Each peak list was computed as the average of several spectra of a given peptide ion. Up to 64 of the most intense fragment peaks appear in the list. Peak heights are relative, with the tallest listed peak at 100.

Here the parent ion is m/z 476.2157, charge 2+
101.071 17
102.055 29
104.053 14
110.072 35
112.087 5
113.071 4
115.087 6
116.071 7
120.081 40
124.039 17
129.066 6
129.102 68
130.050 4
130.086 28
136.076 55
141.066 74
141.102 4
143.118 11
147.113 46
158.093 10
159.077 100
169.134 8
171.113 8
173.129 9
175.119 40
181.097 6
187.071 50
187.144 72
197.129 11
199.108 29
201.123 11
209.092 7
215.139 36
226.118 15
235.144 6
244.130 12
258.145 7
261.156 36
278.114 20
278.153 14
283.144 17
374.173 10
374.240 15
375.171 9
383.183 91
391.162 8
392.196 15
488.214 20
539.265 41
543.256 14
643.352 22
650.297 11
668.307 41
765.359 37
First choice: GEPEFNMK (firm)
Formula: C41H62N10O14S; Intensity explained: 51%; Backbone bonds with an ion: 6 of 7; Protein: Protein YhjJ (yhjJ, P37648); Order taken from the database: G1-E2
Fragment matches: imm E = 102.055; imm M = 104.053; imm F = 120.081; y(1)-H2O = 129.102; y(1)-NH3 = 130.086; y(1) = 147.113; a(2) = 159.077; b(2) = 187.071; y(2) = 278.153; int PEF = 374.173; y(3)-NH3 = 375.171; y(6)^2+ = 383.183; int EFN = 391.162; y(3) = 392.196; int PEFN = 488.214; y(4) = 539.265; y(5)-H2O = 650.297; y(5) = 668.307; y(6) = 765.359

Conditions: The sample is from Escherichia coli. Note that fragmentation was by HCD.